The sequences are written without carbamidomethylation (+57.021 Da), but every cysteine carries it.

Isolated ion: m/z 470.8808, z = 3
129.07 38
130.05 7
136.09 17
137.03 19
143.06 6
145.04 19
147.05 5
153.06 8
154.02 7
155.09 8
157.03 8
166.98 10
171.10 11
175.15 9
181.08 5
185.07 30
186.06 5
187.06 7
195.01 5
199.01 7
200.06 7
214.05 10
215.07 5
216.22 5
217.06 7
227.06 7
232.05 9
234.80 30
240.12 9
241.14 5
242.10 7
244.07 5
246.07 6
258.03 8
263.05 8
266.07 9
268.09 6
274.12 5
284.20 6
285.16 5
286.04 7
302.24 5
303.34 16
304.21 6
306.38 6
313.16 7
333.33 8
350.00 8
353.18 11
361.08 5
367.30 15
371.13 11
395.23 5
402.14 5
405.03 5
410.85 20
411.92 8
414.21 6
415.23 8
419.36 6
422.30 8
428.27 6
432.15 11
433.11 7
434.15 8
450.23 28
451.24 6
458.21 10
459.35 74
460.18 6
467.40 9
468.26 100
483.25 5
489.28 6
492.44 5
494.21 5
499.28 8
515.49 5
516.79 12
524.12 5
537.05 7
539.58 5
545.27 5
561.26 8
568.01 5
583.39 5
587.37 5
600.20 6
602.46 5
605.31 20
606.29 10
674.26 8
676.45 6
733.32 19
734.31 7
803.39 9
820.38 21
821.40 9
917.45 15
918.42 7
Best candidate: SGSM(ox)DPSGAHPSVR(+10)
ID confidence: 0.99
PTMs: oxidation on M4 and a heavy SILAC label on R14 | Elemental formula: C49[13C]6H89N15[15N]4O22S | Calculated monoisotopic mass: 1409.6233 Da | Intensity explained: 49% | Source protein: KH domain-containing, RNA-binding, signal transduction-associated protein 1 (KHDRBS1, Q07666) | Protein positions: 18-31 | Measured neutral mass: 1409.621 Da | Order not fixed by the main ion series: S1-G2, G8-A9
Labelled peaks:
468.26	y(4)
459.35	y(9)^2
185.07	y(1)
234.80	y(4)^2
450.23	y(4)-18 or y(9)-18^2
820.38	y(8)
605.31	y(5)
410.85	y(8)^2
733.32	y(7)
145.04	b(2)
303.34	y(5)^2
367.30	y(7)^2
917.45	y(9)
516.79	y(10)^2
353.18	y(3)-18
371.13	y(3)
214.05	b(3)-18
606.29	y(5) isotope
803.39	y(8)-17
821.40	y(8) isotope
232.05	b(3)
918.42	y(9) isotope
734.31	y(7) isotope
284.20	y(2)
494.21	b(5)
361.08	b(4)-18

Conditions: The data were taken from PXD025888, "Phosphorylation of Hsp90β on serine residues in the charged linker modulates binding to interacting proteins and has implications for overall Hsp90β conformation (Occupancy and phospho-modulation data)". Organism: Homo sapiens. For these measurements the instrument was Orbitrap Fusion. Fragment masses are of low resolution, good to about 0.5 m/z.